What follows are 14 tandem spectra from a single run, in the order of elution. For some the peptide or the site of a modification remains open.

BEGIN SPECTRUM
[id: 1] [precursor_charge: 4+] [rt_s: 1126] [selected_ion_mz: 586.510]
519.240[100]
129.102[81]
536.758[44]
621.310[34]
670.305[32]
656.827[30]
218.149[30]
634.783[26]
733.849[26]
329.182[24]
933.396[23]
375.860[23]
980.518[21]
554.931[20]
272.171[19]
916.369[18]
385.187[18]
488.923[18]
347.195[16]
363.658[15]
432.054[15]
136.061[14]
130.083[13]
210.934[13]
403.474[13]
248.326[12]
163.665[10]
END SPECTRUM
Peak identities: 129.102: y1-H2O | 218.149: y2 | 329.182: y3-H2O | 347.195: y3 | 519.240: y5 | 621.310: b12-H3PO4++ | 634.783: b11++ | 656.827: b13-H3PO4++ | 670.305: b12++ | 916.369: y9-NH3 | 933.396: y9
Peptide call: KSSSKDS[+79.9663]RPSQAAGDNQGDEAK
Certainty: speculative, 20%
Alternative assignments: KSSS[+79.9663]KDSRPSQAAGDNQGDEAK, speculative, 20%; KSS[+79.9663]SKDSRPSQAAGDNQGDEAK, speculative, 20%; KS[+79.9663]SSKDSRPSQAAGDNQGDEAK, speculative, 15%
The peaks do not settle the modification site.
Precursor neutral mass: 2342.011 Da

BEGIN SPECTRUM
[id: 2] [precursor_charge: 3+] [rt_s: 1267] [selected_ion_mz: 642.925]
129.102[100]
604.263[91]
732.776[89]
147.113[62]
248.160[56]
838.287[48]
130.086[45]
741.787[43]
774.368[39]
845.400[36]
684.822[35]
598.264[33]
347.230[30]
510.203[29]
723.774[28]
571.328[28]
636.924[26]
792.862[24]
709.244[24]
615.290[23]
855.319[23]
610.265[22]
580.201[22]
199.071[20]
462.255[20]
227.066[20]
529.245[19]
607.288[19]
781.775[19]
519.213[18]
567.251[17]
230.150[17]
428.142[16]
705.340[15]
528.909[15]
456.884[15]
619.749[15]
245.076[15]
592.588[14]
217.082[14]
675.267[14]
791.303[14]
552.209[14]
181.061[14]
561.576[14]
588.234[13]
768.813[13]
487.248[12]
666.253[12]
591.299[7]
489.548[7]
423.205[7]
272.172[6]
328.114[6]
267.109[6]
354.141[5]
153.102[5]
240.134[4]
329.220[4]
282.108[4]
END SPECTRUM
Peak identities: 129.102: y1-H2O | 130.086: y1-NH3 | 147.113: y1 | 217.082: a2 | 227.066: b2-H2O | 230.150: y2-H2O | 245.076: b2 | 248.160: y2 | 267.109: internal-HE | 328.114: b3-H2O | 329.220: y3-H2O | 347.230: y3 | 354.141: internal-TDH | 423.205: y8-H3PO4++ | 462.255: y4 | 487.248: y9-H3PO4++ | 519.213: b9-H2O++ | 580.201: b5-H2O | 591.299: y5 | 610.265: precursor-H3PO4+++ | 619.749: b11-H3PO4++ | 636.924: precursor-H2O+++ | 684.822: y12-H3PO4++ | 705.340: y6 | 709.244: b6-H2O | 741.787: b13-H3PO4++ | 774.368: y7-H3PO4 | 792.862: y14-H3PO4++ | 838.287: b7-H2O | 845.400: y8-H3PO4 | 855.319: y7-NH3
Peptide call: EDTDHEEKAS[+79.9663]NEDVTK
Certainty: firm, 99%
Formula: C73H116N21O38P; Source protein: PC4 and SFRS1-interacting protein (PSIP1, O75475); Precursor neutral mass: 1925.753 Da

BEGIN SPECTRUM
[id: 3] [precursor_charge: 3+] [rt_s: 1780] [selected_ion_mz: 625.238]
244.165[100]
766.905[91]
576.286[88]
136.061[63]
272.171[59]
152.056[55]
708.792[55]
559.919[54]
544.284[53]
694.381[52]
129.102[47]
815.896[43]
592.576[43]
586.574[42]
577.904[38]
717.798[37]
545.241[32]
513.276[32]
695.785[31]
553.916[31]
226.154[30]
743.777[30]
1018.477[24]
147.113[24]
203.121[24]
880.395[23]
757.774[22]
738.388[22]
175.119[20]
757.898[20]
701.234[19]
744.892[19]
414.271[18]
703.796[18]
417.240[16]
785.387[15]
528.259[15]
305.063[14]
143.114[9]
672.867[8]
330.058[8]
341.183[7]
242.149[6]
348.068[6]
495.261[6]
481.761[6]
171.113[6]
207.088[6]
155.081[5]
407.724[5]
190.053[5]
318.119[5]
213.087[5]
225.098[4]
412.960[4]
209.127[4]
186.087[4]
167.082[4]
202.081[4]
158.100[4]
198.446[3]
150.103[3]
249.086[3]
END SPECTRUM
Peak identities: 129.102: y1-H2O | 147.113: y1 | 207.088: b2-H3PO4 | 226.154: y2-H2O | 244.165: y2 | 305.063: b2 | 407.724: y7++ | 414.271: y4 | 592.576: precursor-H3PO4+++
Peptide call: HS[+79.9663]ENET[+79.9663]SDREDGLPK
Certainty: tentative, 60%
Alternative assignments: HS[+79.9663]ENETS[+79.9663]DREDGLPK, speculative, 15%; HSENET[+79.9663]S[+79.9663]DREDGLPK, speculative, 15%
The peaks do not settle the modification site.
Source protein: Protein IWS1 homolog (IWS1, Q96ST2); Precursor neutral mass: 1872.692 Da

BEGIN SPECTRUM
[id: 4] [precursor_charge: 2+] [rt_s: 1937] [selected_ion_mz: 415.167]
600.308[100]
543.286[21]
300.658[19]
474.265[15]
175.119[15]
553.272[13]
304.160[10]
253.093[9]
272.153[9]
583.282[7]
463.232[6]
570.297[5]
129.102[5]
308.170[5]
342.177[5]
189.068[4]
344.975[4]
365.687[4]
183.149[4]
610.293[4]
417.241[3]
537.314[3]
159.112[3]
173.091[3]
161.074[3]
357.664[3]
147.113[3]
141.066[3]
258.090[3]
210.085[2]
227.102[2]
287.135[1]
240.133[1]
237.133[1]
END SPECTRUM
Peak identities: 161.074: a2 | 175.119: y1 | 189.068: b2 | 258.090: b3-H3PO4 | 287.135: y2-NH3 | 300.658: y6-H3PO4++ | 304.160: y2 | 417.241: y3 | 474.265: y4 | 543.286: y5-H3PO4 | 600.308: y6-H3PO4
Peptide call: MGS[+79.9663]GIER
Certainty: firm, 99%
Formula: C29H53N10O14PS; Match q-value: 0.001; Source protein: Heterogeneous nuclear ribonucleoprotein M (HNRNPM, P52272); Precursor neutral mass: 828.319 Da

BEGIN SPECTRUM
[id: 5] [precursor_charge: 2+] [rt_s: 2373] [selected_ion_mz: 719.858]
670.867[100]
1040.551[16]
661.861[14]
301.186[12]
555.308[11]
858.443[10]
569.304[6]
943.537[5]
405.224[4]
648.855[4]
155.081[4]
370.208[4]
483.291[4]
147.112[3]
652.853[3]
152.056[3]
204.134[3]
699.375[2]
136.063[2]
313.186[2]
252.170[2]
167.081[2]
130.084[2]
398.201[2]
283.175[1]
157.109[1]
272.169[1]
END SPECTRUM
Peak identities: 130.084: y1-NH3 | 147.112: y1 | 155.081: internal-PG | 204.134: y2 | 283.175: y3-H2O | 301.186: y3 | 370.208: y4-H3PO4 | 405.224: b3 | 483.291: y5-H3PO4 | 569.304: b11-H3PO4++ | 670.867: precursor-H3PO4++ | 858.443: b8 | 1040.551: b10-H3PO4
Peptide call: RFTPPSTALS[+79.9663]PGK
Certainty: firm, 99%
Formula: C61H100N17O21P; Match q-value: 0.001; Source protein: Runt-related transcription factor 1 (RUNX1, Q01196); Precursor neutral mass: 1437.701 Da

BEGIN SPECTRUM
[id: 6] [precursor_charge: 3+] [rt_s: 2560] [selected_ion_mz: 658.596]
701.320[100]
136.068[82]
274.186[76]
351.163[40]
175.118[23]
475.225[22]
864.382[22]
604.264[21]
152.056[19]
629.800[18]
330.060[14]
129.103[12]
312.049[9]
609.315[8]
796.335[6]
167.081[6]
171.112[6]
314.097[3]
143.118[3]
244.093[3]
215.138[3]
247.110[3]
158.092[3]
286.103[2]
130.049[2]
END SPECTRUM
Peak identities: 158.092: y1-NH3 | 175.118: y1 | 244.093: internal-EN | 314.097: b3-H2O | 351.163: y6++ | 475.225: y4 | 604.264: y5 | 701.320: y6 | 864.382: y7
Peptide call: DSENLAS[+79.9663]PSEYPENGER
Certainty: fair, 75%
Alternative assignments: DSENLASPS[+79.9663]EYPENGER, speculative, 5%; DS[+79.9663]ENLASPSEYPENGER, speculative, 5%
The peaks do not settle the modification site.
Source protein: Nuclear pore complex protein Nup98-Nup96 (NUP98, P52948); Precursor neutral mass: 1972.766 Da

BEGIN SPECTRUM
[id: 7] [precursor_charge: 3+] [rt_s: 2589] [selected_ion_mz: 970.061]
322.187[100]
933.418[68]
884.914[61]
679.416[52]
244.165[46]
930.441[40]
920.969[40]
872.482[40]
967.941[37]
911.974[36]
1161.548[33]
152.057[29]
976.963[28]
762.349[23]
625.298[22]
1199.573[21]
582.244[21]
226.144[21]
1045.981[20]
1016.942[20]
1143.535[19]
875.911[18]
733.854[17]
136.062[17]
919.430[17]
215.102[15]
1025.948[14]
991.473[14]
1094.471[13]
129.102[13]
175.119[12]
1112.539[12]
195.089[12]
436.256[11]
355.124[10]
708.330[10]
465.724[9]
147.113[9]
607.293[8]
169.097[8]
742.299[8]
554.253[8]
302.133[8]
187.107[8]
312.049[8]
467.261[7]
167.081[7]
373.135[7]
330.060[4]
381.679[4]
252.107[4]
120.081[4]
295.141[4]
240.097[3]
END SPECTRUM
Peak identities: 120.081: imm F | 175.119: y1 | 187.107: a2 | 215.102: b2 | 302.133: b3 | 322.187: y2 | 381.679: y6++ | 465.724: y8++ | 625.298: y5 | 708.330: y13-H3PO4++ | 762.349: y6 | 884.914: y16-H3PO4++ | 930.441: y8 | 976.963: y18-H3PO4++ | 1016.942: y18-H2O++ | 1025.948: y18++ | 1112.539: y10-H3PO4 | 1199.573: y11-H3PO4
Peptide call: VDSSTNSS[+79.9663]PSPQQSESLS[+79.9663]PAHTSDFR
Certainty: tentative, 45%
Alternative assignments: VDSSTNS[+79.9663]SPSPQQSESLS[+79.9663]PAHTSDFR, speculative, 10%; VDSS[+79.9663]TNSSPSPQQSESLS[+79.9663]PAHTSDFR, speculative, 10%; VDSST[+79.9663]NSSPSPQQSESLS[+79.9663]PAHTSDFR, speculative, 5%
The peaks do not settle the modification site.
Precursor neutral mass: 2907.161 Da

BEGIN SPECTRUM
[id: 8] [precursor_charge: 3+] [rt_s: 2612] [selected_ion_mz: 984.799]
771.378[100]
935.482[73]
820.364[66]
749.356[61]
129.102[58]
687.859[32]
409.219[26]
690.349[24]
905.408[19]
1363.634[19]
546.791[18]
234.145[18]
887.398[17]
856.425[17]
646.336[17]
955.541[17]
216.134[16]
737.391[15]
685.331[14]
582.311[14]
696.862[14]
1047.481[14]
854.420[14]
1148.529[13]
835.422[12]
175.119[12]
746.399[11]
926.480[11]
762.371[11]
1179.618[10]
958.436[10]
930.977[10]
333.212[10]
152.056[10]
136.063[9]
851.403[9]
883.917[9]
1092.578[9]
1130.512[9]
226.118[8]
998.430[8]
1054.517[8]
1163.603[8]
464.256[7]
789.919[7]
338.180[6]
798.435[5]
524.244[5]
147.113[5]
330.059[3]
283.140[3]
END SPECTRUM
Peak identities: 175.119: y1 | 226.118: b2-NH3 | 338.180: y2 | 409.219: y3 | 524.244: y4 | 546.791: b10++ | 582.311: b11++ | 646.336: b12++ | 687.859: b13-H2O++ | 696.862: b13++ | 737.391: b14-H2O++ | 746.399: b14++ | 749.356: y6 | 789.919: b15++ | 905.408: y8-H3PO4 | 930.977: b18-H2O++ | 1047.481: y10-H3PO4 | 1092.578: b10 | 1148.529: y11-H3PO4 | 1163.603: b11 | 1363.634: y13-H3PO4
Peptide call: KNQTALDALHAQTVSQTAASS[+79.9663]PQDAYR
Certainty: fair, 80%
Alternative assignments: KNQTALDALHAQTVSQTAAS[+79.9663]SPQDAYR, speculative, 20%
The peaks do not settle the modification site.
Source protein: Histone-lysine N-methyltransferase, H3 lysine-79 specific (DOT1L, Q8TEK3); Precursor neutral mass: 2951.375 Da

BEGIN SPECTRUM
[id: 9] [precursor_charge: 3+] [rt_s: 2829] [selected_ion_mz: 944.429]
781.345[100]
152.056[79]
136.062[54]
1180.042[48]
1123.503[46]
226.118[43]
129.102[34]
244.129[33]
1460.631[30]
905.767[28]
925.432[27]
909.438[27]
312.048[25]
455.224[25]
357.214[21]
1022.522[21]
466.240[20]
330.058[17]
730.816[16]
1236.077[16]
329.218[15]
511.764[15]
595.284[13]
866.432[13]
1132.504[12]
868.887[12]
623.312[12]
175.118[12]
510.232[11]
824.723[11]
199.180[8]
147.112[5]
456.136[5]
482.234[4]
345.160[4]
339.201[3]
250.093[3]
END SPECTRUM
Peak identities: 175.118: y1 | 226.118: b3-H2O | 244.129: b3 | 329.218: a4 | 339.201: b4-H2O | 357.214: b4 | 455.224: y8++ | 466.240: y4 | 511.764: y9++ | 595.284: y5 | 781.345: y7 | 866.432: b9 | 909.438: y8 | 1022.522: y9 | 1132.504: y22-H3PO4++
Peptide call: GSVILDSGHLSTASSS[+79.9663]DDLKGEEGSFR
Certainty: speculative, 25%
Alternative assignments: GSVILDSGHLSTAS[+79.9663]SSDDLKGEEGSFR, speculative, 20%; GSVILDSGHLSTASS[+79.9663]SDDLKGEEGSFR, speculative, 20%; GSVILDSGHLS[+79.9663]TASSSDDLKGEEGSFR, speculative, 15%
The peaks do not settle the modification site.
Precursor neutral mass: 2830.265 Da

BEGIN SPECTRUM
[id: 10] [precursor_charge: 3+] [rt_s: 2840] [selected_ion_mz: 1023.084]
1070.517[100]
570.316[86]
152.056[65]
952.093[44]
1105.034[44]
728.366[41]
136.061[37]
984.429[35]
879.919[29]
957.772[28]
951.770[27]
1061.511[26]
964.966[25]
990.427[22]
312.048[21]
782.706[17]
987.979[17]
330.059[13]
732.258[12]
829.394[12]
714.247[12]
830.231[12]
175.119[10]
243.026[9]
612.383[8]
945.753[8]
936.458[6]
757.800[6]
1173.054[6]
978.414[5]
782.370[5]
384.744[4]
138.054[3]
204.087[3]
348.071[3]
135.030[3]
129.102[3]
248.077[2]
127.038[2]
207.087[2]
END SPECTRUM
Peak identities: 175.119: y1 | 384.744: y6++ | 570.316: y10++ | 612.383: y5 | 728.366: y13++ | 829.394: y15++ | 830.231: b7-H3PO4 | 879.919: y16++ | 936.458: y17++ | 964.966: y18++ | 990.427: precursor-H3PO4+++ | 1061.511: y20-H2O++ | 1070.517: y20++ | 1105.034: y21-H3PO4++
Peptide call: [-17.0265]-QS[+79.9663]SEEHS[+79.9663]PNGLTSDNSDGQGERPLNLR
Certainty: tentative, 50%
Alternative assignments: [-17.0265]-QSS[+79.9663]EEHS[+79.9663]PNGLTSDNSDGQGERPLNLR, tentative, 40%
The peaks do not settle the modification site.
Source protein: NGFI-A-binding protein 1 (NAB1, Q13506); Precursor neutral mass: 3066.230 Da

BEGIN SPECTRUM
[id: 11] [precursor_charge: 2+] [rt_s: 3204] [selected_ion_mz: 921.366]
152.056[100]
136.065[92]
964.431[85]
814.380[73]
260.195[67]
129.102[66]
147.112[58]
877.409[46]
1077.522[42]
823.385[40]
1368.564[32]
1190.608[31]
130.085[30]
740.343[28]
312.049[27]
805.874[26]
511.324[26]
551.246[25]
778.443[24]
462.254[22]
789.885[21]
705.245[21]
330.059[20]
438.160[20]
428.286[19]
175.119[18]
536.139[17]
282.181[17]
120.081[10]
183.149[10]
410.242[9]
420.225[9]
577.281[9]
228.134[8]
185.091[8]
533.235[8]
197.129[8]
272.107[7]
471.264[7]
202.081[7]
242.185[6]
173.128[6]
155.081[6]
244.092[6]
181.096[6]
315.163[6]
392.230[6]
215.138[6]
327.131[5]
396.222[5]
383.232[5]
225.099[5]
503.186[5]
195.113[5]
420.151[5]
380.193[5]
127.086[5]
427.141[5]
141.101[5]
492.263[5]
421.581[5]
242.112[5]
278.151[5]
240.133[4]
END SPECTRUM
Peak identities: 129.102: y1-H2O | 130.085: y1-NH3 | 147.112: y1 | 242.185: y2-H2O | 244.092: b3-H3PO4 | 260.195: y2 | 462.254: y4 | 503.186: internal-SHYD | 577.281: y5 | 740.343: y6 | 877.409: y7 | 964.431: y8 | 1077.522: y9 | 1190.608: y10
Peptide call: S[+79.9663]SST[+79.9663]ELLSHYDSDIK
Certainty: tentative, 45%
Alternative assignments: SS[+79.9663]ST[+79.9663]ELLSHYDSDIK, speculative, 15%; SSS[+79.9663]T[+79.9663]ELLSHYDSDIK, speculative, 15%; S[+79.9663]SS[+79.9663]TELLSHYDSDIK, speculative, 10%
The peaks do not settle the modification site.
Source protein: Rho GTPase-activating protein 15 (ARHGAP15, Q53QZ3); Precursor neutral mass: 1840.717 Da

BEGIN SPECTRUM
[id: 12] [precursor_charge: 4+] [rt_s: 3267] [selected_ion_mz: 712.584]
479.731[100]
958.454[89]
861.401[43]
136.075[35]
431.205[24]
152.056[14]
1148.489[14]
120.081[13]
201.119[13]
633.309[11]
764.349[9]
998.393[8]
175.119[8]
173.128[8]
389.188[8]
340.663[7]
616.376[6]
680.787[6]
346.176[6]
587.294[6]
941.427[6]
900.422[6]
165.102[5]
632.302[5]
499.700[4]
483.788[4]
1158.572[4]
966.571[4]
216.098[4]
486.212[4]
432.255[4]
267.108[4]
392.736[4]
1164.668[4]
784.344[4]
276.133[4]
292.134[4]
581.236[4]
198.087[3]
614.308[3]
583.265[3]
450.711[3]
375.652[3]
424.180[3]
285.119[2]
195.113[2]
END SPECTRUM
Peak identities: 120.081: imm F | 136.075: imm Y | 173.128: a2 | 175.119: y1 | 195.113: internal-PP | 198.087: internal-NT-H2O | 216.098: internal-NT | 346.176: b3-H2O | 431.205: y7++ | 479.731: y8++ | 632.302: b12-H3PO4++ | 633.309: y5 | 764.349: y6 | 861.401: y7 | 941.427: y8-NH3 | 958.454: y8 | 1158.572: y10
Peptide call: LSYPPHSVS[+79.9663]PTDINTSLPPMSSFHR
Certainty: fair, 70%
Alternative assignments: LSYPPHS[+79.9663]VSPTDINTSLPPMSSFHR, speculative, 10%; LSYPPHSVSPT[+79.9663]DINTSLPPMSSFHR, speculative, 5%
The peaks do not settle the modification site.
Source protein: Transcription factor 12 (TCF12, Q99081); Precursor neutral mass: 2846.307 Da

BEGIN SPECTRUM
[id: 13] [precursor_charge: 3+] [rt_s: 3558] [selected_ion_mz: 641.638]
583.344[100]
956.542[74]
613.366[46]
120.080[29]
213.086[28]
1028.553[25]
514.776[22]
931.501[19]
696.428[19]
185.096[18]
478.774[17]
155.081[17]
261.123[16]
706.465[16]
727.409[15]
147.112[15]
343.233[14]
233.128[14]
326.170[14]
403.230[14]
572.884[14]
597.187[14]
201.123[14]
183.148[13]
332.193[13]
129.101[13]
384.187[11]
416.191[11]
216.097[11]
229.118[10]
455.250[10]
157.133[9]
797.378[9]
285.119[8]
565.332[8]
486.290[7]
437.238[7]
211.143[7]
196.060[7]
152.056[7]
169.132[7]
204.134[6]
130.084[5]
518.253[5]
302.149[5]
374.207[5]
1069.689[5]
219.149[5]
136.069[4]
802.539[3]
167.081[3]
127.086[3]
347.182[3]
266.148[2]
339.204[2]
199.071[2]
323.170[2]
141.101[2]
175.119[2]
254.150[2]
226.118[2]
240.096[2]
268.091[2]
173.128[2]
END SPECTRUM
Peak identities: 120.080: imm F | 129.101: y1-H2O | 130.084: y1-NH3 | 147.112: y1 | 199.071: b2-NH3 | 204.134: y2 | 216.097: b2 | 226.118: internal-APG | 285.119: b3-H3PO4 | 302.149: internal-PGF | 332.193: y4 | 339.204: internal-PLAG | 384.187: b4-H3PO4 | 403.230: y5 | 416.191: internal-PGFN | 514.776: y11++ | 597.187: b5 | 613.366: y7 | 727.409: y8 | 797.378: b8-H3PO4 | 931.501: y10 | 1028.553: y11
Peptide call: SQS[+79.9663]VDINAPGFNPLAGAGK
Certainty: firm, 98%
Formula: C80H128N23O30P; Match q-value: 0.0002; Source protein: Oxidation resistance protein 1 (OXR1, Q8N573); Precursor neutral mass: 1921.892 Da

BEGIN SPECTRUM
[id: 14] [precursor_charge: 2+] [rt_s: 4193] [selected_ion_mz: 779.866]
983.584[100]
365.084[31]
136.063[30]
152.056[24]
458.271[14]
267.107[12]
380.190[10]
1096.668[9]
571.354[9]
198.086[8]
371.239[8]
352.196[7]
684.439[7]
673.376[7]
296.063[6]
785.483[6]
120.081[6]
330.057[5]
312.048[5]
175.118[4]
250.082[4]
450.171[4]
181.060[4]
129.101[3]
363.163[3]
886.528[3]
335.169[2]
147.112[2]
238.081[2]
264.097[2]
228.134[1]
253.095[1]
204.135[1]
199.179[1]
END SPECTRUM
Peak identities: 175.118: y1 | 198.086: b2-H3PO4 | 296.063: b2 | 365.084: b3-H3PO4 | 371.239: y3 | 458.271: y4 | 571.354: y5 | 684.439: y6 | 785.483: y7 | 886.528: y8 | 983.584: y9 | 1096.668: y10
Peptide call: S[+79.9663]QS[+79.9663]LPTTLLSPVR
Certainty: firm, 99%
Formula: C61H109N17O26P2; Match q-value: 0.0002; Source protein: Protein ITPRID2 (ITPRID2, P28290); Precursor neutral mass: 1557.717 Da

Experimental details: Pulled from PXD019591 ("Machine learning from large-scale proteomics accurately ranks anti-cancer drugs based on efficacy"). The sample originates from Homo sapiens. The sample: material: cancer cell line. Protease used: trypsin. Spectrometer: Q Exactive Plus.